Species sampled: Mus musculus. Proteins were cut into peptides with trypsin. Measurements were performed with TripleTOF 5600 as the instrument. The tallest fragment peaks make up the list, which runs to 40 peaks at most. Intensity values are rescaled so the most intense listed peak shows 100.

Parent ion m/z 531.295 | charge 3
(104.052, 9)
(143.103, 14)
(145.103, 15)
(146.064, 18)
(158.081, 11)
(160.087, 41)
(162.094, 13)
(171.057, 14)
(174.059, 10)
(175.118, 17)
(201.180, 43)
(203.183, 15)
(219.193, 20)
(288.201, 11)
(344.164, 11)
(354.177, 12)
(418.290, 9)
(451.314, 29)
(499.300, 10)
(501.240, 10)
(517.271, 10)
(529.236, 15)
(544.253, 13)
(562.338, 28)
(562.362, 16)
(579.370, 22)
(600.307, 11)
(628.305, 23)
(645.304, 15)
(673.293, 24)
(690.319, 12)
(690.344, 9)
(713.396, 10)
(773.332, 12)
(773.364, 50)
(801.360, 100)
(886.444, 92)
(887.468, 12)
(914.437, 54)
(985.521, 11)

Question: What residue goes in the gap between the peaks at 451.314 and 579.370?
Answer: Between the peaks lies a gap of 128.056, matching glutamine (Q), for which the residue mass is 128.059.

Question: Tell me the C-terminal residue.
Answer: Lysine, symbol K.

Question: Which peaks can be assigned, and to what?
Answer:
451.314	y1 +K[+304.2054]
579.370	y2 +Q
174.059	b1 +[+42.0106]-M
544.253	b4 +VDR
673.293	b5 +E
801.360	b6 +Q
914.437	b7 +L
146.064	a1
645.304	a5
773.364	a6
886.444	a7
529.236	int DREQ
104.052	immonium M

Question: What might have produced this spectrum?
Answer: [+42.0106]-MVDREQLVQK[+304.2054]
Probability: 99%

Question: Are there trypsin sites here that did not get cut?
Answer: The enzyme failed to cut after R4, giving a count of 1.

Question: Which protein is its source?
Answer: 14-3-3 protein gamma (Ywhag, P61982), residues 1 to 10.

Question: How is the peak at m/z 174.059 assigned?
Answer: m/z 174.059: b1, the first residue (M), charge 1+.